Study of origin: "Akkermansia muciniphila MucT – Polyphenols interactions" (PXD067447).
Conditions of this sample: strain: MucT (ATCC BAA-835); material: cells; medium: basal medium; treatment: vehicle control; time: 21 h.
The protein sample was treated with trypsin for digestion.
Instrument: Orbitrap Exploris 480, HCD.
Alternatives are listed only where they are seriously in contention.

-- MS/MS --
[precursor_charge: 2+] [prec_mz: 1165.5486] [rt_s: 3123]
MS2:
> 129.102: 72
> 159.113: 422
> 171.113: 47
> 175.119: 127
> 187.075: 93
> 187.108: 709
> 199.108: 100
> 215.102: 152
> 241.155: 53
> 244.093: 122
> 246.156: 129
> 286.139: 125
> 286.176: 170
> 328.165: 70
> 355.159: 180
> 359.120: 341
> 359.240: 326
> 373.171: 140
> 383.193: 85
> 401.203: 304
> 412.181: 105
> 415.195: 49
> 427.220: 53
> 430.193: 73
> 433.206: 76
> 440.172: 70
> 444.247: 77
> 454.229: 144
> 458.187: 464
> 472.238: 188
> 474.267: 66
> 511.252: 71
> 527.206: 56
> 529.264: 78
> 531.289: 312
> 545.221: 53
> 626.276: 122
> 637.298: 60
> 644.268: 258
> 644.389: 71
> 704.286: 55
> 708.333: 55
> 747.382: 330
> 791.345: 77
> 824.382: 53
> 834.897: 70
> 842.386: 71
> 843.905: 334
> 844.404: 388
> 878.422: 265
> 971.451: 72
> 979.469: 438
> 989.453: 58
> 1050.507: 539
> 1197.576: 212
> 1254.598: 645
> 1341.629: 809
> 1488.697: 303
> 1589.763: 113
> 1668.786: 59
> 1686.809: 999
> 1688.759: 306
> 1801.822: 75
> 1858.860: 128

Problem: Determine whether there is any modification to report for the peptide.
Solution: None.

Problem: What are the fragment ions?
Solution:
| m/z | ion |
|---|---|
| 175.119 | y(1) |
| 246.156 | y(2) |
| 359.240 | y(3) |
| 474.267 | y(4) |
| 531.289 | y(5) |
| 747.382 | y(7) |
| 878.422 | y(8) |
| 979.469 | y(9) |
| 1050.507 | y(10) |
| 1197.576 | y(11) |
| 1254.598 | y(12) |
| 1341.629 | y(13) |
| 1488.697 | y(14) |
| 1686.809 | y(16) |
| 843.905 | y(16)++ |
| 1801.822 | y(17) |
| 1858.860 | y(18) |
| 187.108 | b(2) |
| 286.176 | b(3) |
| 401.203 | b(4) |
| 472.238 | b(5) |
| 529.264 | b(6) |
| 842.386 | b(9) |
| 989.453 | b(10) |
| 1668.786 | y(16)-H2O |
| 834.897 | y(16)-H2O++ |
| 383.193 | b(4)-H2O |
| 454.229 | b(5)-H2O |
| 511.252 | b(6)-H2O |
| 626.276 | b(7)-H2O |
| 824.382 | b(9)-H2O |
| 971.451 | b(10)-H2O |
| 159.113 | a(2) |
| 444.247 | a(5) |
| 171.113 | internal LG |
| 199.108 | internal PT |
| 215.102 | internal VD |
| 244.093 | internal DAG |
| 286.139 | internal VDA |
| 359.120 | internal DAGD |
| 433.206 | internal PTFS |
| 637.298 | internal PTFSGF |
| 844.404 | y(16)++ isotope |

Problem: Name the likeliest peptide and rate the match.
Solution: SVVDAGDPTFSGFATMCLGDIAR
Reliability: 99%
Other contenders: none in contention